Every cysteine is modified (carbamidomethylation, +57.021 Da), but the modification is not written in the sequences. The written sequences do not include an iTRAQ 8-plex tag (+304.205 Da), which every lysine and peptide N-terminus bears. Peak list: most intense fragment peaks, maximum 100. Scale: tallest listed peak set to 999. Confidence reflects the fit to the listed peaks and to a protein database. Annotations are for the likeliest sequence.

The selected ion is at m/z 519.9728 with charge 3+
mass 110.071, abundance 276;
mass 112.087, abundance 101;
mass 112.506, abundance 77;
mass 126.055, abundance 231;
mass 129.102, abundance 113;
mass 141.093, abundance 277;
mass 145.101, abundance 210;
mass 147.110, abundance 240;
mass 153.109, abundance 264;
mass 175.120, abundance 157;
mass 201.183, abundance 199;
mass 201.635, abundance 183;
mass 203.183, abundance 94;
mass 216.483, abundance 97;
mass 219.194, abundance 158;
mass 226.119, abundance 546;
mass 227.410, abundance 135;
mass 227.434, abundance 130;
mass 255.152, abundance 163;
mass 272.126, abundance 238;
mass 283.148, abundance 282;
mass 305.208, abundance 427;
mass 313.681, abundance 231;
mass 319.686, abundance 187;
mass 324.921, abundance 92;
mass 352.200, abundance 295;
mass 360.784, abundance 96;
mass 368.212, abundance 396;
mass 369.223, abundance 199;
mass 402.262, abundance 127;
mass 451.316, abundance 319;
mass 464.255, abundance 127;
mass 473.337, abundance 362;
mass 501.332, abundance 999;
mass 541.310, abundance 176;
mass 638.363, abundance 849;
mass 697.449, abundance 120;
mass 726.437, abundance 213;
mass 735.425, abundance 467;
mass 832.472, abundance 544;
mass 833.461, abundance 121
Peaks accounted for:
mz,ion
175.120,y1
369.223,y3
541.310,y5
638.363,y6
319.686,y6^2
735.425,y7
368.212,y7^2
832.472,y8
402.262,b1
501.332,b2
726.437,b4
352.200,y3-NH3
473.337,a2
226.119,int(PQ)
112.087,imm(R-NH3)
Top hit: PVPQPPPATPPR
Est. probability: 0.99
PTMs: only the fixed ones; Monoisotopic mass: 1556.8982 Da; Intensity explained: 53%; Cleavages seen: 8 of 11; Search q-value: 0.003; Protein match: Angiopoietin like 2 (ANGPTL2, A0A452FRY5); Position in protein: 212-223; Order not fixed by the main ion series: P3-Q4, A8-T9

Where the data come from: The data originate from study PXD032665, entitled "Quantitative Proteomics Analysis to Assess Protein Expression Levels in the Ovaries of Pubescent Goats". The sample comes from Capra hircus. Sample details: strain: Anhui white goat; material: ovary; itraq mix: prepubertal and pubertal ovaries. The digestion used trypsin. Mass spectrometer: Q Exactive HF.